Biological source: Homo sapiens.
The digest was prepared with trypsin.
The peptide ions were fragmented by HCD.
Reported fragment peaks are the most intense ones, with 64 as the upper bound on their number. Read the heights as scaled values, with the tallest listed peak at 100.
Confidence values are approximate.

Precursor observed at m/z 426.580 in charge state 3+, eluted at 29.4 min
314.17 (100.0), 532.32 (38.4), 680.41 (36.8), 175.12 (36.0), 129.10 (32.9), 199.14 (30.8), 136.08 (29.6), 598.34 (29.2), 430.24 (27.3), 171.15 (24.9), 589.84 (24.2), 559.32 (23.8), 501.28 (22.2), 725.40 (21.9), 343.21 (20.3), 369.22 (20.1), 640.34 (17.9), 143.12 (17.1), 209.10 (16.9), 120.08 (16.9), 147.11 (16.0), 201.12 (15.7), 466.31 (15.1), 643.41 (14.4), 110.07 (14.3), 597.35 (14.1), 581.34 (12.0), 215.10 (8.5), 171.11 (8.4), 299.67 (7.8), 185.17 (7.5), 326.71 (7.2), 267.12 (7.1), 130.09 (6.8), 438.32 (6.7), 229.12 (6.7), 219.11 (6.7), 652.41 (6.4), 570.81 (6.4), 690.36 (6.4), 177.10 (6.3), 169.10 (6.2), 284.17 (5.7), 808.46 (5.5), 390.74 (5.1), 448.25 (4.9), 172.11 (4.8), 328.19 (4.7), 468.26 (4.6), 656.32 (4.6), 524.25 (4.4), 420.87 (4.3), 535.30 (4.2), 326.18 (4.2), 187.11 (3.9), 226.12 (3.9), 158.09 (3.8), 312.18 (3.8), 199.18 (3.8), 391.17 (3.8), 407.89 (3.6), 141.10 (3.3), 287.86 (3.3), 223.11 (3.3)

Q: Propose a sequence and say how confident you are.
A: VDVRPLPASPAR
Est. probability: 0.90

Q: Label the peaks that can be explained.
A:
int PA-CO	141.10
y1-NH3	158.09
int PA	169.10
y3(2+)	172.11
y1	175.12
a2	187.11
b2	215.10
b5(2+)	284.17
y6(2+)	299.67
b3	314.17
y3-NH3	326.18
y3	343.21
y4	430.24
int VRPL	466.31
int DVRP	468.26
y5	501.28
y10(2+)	532.32
y11(2+)	589.84
y6	598.34
a6	652.41
b6	680.41
y8	808.46

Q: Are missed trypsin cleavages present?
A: Missed cleavages: none.